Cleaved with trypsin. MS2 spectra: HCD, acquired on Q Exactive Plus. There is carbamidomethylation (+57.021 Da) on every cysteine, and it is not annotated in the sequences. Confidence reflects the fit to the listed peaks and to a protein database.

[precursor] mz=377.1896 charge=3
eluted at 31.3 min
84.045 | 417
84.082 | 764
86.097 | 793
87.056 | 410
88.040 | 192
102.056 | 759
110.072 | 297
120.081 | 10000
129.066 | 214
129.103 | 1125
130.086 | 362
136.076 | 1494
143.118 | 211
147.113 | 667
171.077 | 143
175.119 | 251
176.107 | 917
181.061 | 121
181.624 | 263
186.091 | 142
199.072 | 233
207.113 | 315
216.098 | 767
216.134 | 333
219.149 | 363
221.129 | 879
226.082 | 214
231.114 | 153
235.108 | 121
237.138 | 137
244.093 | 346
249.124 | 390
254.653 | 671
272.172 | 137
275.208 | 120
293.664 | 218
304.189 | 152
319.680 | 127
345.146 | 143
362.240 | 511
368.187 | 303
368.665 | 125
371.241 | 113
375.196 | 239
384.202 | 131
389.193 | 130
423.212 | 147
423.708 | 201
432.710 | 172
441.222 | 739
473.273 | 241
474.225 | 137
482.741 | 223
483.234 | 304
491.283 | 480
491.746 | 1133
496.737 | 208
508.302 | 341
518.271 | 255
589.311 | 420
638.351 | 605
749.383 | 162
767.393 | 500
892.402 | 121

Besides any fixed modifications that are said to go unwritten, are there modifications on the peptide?
Negative.

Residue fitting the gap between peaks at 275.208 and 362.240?
The separation is 87.032, consistent with serine (S) at residue mass 87.032.

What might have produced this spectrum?
FTNEFESKK
Estimated probability: 0.99

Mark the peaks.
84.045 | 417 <imm. E-H2O>
84.082 | 764 <imm. K-NH3>
86.097 | 793 <unassigned>
87.056 | 410 <imm. N>
88.040 | 192 <unassigned>
102.056 | 759 <imm. E>
110.072 | 297 <unassigned>
120.081 | 10000 <imm. F>
129.066 | 214 <unassigned>
129.103 | 1125 <y1-H2O>
130.086 | 362 <y1-NH3>
136.076 | 1494 <unassigned>
143.118 | 211 <unassigned>
147.113 | 667 <y1>
171.077 | 143 <unassigned>
175.119 | 251 <unassigned>
176.107 | 917 <unassigned>
181.061 | 121 <unassigned>
181.624 | 263 <y3^2>
186.091 | 142 <unassigned>
199.072 | 233 <unassigned>
207.113 | 315 <unassigned>
216.098 | 767 <internal TN>
216.134 | 333 <internal SK>
219.149 | 363 <unassigned>
221.129 | 879 <a2>
226.082 | 214 <internal NE-H2O>
231.114 | 153 <b2-H2O>
235.108 | 121 <unassigned>
237.138 | 137 <y4-H2O^2>
244.093 | 346 <internal NE>
249.124 | 390 <b2>
254.653 | 671 <unassigned>
272.172 | 137 <unassigned>
275.208 | 120 <y2>
293.664 | 218 <unassigned>
304.189 | 152 <unassigned>
319.680 | 127 <y5^2>
345.146 | 143 <unassigned>
362.240 | 511 <y3>
368.187 | 303 <unassigned>
368.665 | 125 <unassigned>
371.241 | 113 <unassigned>
375.196 | 239 <y6-H2O^2>
384.202 | 131 <y6^2>
389.193 | 130 <unassigned>
423.212 | 147 <unassigned>
423.708 | 201 <unassigned>
432.710 | 172 <y7-NH3^2>
441.222 | 739 <y7^2>
473.273 | 241 <y4-H2O>
474.225 | 137 <unassigned>
482.741 | 223 <y8-H2O^2>
483.234 | 304 <y8-NH3^2>
491.283 | 480 <y4>
491.746 | 1133 <y8^2>
496.737 | 208 <unassigned>
508.302 | 341 <unassigned>
518.271 | 255 <unassigned>
589.311 | 420 <unassigned>
638.351 | 605 <y5>
749.383 | 162 <y6-H2O>
767.393 | 500 <y6>
892.402 | 121 <unassigned>